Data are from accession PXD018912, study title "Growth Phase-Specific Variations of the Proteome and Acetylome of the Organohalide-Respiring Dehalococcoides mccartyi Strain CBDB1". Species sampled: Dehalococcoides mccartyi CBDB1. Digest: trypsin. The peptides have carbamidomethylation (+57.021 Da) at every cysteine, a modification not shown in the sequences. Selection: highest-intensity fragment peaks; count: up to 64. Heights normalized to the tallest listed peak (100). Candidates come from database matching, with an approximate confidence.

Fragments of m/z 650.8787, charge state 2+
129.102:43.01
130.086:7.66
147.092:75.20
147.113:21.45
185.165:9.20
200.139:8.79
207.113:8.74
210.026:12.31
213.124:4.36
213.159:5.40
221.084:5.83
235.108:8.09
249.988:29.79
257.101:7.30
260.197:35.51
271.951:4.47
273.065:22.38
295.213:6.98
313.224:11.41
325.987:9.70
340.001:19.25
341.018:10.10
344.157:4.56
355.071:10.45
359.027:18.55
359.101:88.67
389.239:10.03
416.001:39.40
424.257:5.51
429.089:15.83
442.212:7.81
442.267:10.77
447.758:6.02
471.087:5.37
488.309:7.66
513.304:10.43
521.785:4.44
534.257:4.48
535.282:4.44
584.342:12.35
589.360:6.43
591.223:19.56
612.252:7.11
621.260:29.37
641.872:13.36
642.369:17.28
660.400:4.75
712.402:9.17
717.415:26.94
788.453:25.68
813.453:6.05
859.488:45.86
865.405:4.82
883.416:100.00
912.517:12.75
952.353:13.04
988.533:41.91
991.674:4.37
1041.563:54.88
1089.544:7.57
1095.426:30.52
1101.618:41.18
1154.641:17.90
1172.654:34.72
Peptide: KALEAAGATVEIK (very high)
Modified residues: none
Calculated mass: 1299.7398 Da
Precursor mass error: +2.3 ppm
Share of listed intensity explained: 46%
Backbone bonds with an ion: 12 of 12
From protein: Large ribosomal subunit protein bL12 (rplL, Q3ZXY0)
Protein's organism: Dehalococcoides mccartyi
Peak labels: y1 = 147.113, y2 = 260.197, y3 = 389.239, y4 = 488.309, y5 = 589.360, y6 = 660.400, y7 = 717.415, y8 = 788.453, y9 = 859.488, y10 = 988.533, y11 = 1101.618, y12 = 1172.654, b2 = 200.139, b3 = 313.224, b4 = 442.267, b5 = 513.304, b6 = 584.342, b8 = 712.402, b9 = 813.453, b10 = 912.517, b11 = 1041.563, b12 = 1154.641, y1-18 = 129.102, y1-17 = 130.086, b3-18 = 295.213, b4-18 = 424.257, b10-18^2 = 447.758, precursor-18^2 = 641.872, precursor-17^2 = 642.369